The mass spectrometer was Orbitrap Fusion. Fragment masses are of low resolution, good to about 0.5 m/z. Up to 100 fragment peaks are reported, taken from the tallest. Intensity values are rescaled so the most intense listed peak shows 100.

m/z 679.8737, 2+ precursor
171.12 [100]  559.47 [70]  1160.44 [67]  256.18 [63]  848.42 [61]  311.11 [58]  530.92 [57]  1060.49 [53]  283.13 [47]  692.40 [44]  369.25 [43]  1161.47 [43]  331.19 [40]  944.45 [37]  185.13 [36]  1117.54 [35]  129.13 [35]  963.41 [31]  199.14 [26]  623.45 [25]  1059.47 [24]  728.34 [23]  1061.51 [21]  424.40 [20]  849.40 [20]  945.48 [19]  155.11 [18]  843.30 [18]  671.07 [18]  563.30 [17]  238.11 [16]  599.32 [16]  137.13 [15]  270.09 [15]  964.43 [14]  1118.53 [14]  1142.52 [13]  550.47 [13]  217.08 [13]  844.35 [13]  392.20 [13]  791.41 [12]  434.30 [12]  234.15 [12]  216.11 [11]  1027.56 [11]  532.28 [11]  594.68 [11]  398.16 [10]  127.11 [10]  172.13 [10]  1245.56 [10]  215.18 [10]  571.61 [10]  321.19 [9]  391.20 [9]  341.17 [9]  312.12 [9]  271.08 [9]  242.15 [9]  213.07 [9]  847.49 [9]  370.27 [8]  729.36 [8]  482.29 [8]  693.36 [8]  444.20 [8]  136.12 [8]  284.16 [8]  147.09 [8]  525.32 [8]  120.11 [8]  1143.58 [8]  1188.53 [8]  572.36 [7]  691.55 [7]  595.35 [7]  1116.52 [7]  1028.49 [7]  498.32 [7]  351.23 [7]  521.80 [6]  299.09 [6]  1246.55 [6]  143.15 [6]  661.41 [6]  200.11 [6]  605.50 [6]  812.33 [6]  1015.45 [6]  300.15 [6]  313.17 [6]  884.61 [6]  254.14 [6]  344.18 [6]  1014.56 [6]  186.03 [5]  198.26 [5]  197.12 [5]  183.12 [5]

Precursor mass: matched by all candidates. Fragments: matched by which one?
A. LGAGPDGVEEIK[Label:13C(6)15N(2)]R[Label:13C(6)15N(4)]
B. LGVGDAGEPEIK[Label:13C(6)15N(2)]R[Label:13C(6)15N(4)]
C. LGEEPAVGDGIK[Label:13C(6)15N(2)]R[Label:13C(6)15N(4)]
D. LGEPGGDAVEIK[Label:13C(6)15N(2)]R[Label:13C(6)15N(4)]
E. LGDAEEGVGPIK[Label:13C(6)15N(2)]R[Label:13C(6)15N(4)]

Answer: A
Number of matched b and y ions: 21 for A, 10 for B, 10 for C, 13 for D and 10 for E.

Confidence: 0.99
What each peak is: 185.13 = y1 | 321.19 = y2 | 434.30 = y3 | 563.30 = y4 | 692.40 = y5 | 791.41 = y6 | 848.42 = y7 | 963.41 = y8 | 482.29 = y8^2 | 1060.49 = y9 | 530.92 = y9^2 | 1117.54 = y10 | 559.47 = y10^2 | 1188.53 = y11 | 1245.56 = y12 | 623.45 = y12^2 | 171.12 = b2 | 242.15 = b3 | 299.09 = b4 | 521.80 = y9-18^2 | 143.15 = a2 | 671.07 = parent-18^2 | 693.36 = y5 13C | 849.40 = y7 13C | 964.43 = y8 13C | 1061.51 = y9 13C | 1118.53 = y10 13C | 1246.55 = y12 13C